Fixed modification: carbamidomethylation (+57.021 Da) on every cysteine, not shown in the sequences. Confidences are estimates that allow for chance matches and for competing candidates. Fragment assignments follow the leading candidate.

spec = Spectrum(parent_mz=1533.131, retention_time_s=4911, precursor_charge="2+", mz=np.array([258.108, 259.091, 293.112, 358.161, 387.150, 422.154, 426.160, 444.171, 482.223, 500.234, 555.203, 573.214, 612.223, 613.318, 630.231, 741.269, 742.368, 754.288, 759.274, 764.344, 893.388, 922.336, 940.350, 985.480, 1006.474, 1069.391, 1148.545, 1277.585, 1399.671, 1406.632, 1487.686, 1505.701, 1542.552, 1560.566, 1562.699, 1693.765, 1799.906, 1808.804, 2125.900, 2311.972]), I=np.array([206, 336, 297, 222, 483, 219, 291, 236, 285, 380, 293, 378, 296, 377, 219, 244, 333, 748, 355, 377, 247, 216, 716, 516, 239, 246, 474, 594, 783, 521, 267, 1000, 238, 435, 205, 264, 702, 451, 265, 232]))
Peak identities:
mz,ion
754.288,y7
940.350,y9
1069.391,y10
1560.566,y15
358.161,b3
500.234,b5
613.318,b6
742.368,b7
985.480,b9
1148.545,b10
1277.585,b11
1406.632,b12
1505.701,b13
1693.765,b15
1808.804,b16
2125.900,b19
2311.972,b21
293.112,y2-H2O
422.154,y3-H2O
922.336,y9-H2O
1542.552,y15-H2O
482.223,b5-H2O
1487.686,b13-H2O
258.108,internal EGA
259.091,internal EE
387.150,internal EGAE
Plausible peptides: {"EDLAALEKDYEEVGMDSTEGEGEGAEEY": 0.98}
Theoretical neutral mass: 3064.2503 Da
Explained intensity: 68%
Cleavages seen: 14 of 27
Measured neutral mass: 3064.247 Da

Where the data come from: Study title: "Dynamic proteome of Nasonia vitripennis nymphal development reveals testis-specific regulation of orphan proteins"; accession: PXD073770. Derived from Nasonia vitripennis. Proteins were subjected to digestion with trypsin. Tandem mass spectra were obtained on Q Exactive HF.